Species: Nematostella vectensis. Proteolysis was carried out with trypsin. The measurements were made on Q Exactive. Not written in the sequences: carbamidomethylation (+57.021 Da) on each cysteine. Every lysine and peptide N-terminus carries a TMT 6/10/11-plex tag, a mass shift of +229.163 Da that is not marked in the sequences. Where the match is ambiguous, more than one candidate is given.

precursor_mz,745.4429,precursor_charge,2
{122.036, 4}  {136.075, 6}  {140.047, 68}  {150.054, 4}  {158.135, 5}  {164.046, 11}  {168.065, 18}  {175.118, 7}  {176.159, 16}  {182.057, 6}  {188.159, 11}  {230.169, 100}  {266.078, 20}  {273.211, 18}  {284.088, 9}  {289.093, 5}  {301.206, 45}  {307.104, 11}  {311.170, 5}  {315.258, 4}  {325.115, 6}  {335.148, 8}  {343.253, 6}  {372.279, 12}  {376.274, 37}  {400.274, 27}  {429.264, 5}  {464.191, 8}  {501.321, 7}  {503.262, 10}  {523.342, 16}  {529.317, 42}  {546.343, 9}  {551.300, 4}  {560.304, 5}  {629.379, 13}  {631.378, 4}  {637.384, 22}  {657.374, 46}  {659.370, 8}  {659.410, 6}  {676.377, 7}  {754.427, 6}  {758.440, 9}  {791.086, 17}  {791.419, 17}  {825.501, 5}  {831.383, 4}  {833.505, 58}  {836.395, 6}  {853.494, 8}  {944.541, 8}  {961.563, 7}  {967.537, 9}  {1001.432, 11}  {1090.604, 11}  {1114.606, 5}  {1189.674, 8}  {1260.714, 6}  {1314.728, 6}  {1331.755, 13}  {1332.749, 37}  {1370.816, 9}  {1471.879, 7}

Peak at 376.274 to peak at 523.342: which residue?
The peaks are 147.068 apart, matching phenylalanine (F) with residue mass 147.068.

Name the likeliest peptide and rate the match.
{"AVEQPVNFK": "confident"}

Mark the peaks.
  230.169 tag ion
  273.211 a1
  301.206 b1
  311.170 internal PVN
  372.279 a2
  376.274 y1
  400.274 b2
  501.321 a3
  523.342 y2
  529.317 b3
  629.379 a4
  637.384 y3
  657.374 b4
  754.427 b5
  825.501 a6
  833.505 y5
  853.494 b6
  944.541 y6-NH3
  961.563 y6
  967.537 b7
  1090.604 y7
  1114.606 b8
  1189.674 y8